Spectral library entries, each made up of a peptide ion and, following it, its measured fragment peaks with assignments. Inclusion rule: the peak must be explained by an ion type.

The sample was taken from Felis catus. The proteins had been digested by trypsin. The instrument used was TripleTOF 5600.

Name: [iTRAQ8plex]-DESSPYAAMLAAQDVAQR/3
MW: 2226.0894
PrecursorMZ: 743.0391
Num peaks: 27
175.118 50 y1
286.151 19 y2-NH3
303.175 16 y2
332.159 18 internal PYA
357.190 16 y3-NH3
374.211 17 y3
420.237 58 b1
473.285 78 y4
549.271 19 b2
588.304 24 y5
618.300 19 b3-H2O
636.311 22 b3
695.339 18 y13-H2O(2+)
705.323 94 b4-H2O
716.369 35 y6
723.342 74 b4
787.389 62 y15-H2O(2+)
787.409 51 y7
802.377 18 b5-H2O
820.397 17 b5
858.434 100 y8
954.493 15 y9-NH3
971.513 28 y9
983.455 62 b6
1054.502 41 b7
1125.520 53 b8
1256.573 19 b9
Reliability: 99%

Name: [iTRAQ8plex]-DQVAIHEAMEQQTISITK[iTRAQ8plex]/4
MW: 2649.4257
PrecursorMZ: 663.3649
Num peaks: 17
110.070 37 imm. H
305.209 29 tag ion
420.233 35 b1
451.314 96 y1
548.300 40 b2
549.298 84 b7(2+)
552.364 84 y2
647.359 25 b3
665.439 19 y3
718.403 78 b4
752.479 72 y4
831.482 91 b5
968.541 37 b6
1168.615 100 b8
1299.665 38 b9
1428.699 73 b10
1556.790 17 b11
Reliability: 99%